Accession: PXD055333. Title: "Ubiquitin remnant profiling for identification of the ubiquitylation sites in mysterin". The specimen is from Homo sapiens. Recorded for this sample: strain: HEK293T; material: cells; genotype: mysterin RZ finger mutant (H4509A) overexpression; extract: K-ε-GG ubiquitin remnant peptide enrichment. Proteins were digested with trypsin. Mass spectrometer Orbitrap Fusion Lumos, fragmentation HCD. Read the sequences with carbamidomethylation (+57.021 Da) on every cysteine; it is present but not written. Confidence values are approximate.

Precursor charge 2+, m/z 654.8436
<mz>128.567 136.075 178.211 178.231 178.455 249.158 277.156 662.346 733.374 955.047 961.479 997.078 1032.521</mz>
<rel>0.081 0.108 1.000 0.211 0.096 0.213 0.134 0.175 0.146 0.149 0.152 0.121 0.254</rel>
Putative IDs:
1. YLAEVASGEK(+114.04)K | 75%
2. YLAEVASGEKK(+114.04) | 15%
Too few site-determining ions to place the modification firmly.
Source protein: 14-3-3 protein eta (YWHAH, Q04917) | Species: Homo sapiens
Ion assignments (top candidate):
| m/z | ion |
|---|---|
| 136.08 | imm Y |
| 249.16 | a2 |
| 277.16 | b2 |
| 662.35 | y5 |
| 733.37 | y6 |
| 961.48 | y8 |
| 1032.52 | y9 |